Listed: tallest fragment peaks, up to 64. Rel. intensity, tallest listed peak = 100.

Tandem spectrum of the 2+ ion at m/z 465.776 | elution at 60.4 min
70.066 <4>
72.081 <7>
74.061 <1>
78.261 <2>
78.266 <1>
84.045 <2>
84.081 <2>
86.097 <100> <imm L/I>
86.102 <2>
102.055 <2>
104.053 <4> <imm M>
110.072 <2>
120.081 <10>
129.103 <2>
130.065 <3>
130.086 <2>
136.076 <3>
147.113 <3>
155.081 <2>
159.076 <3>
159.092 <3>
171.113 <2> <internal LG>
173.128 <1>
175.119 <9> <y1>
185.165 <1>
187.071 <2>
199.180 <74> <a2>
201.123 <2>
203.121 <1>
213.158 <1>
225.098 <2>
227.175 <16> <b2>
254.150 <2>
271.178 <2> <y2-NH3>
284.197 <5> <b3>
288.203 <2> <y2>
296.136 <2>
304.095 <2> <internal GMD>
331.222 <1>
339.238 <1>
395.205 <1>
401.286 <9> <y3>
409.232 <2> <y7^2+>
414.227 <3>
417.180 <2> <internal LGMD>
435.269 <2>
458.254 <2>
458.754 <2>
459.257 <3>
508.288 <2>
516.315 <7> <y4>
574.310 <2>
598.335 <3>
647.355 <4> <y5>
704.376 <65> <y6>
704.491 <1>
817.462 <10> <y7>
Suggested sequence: LLGMDLLR
Posterior probability: 0.99
Lower-ranked matches: none in contention
Mods: none
Molecular formula: C41H75N11O11S
Share of listed intensity explained: 77%
Protein: Secernin-2 (PSYICH_LOCUS9419, A0A9P0GGZ7)
Organism: Psylliodes chrysocephalus
Precursor neutral mass: 929.537 Da
Residues the ladder does not order: none

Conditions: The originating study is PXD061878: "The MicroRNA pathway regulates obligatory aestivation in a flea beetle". The sample analysed here came from Psylliodes chrysocephalus. Recorded for this sample: material: whole body, adult females (pool of 4). Proteins were digested with trypsin. For these measurements the instrument was Q Exactive and fragmentation was done by HCD.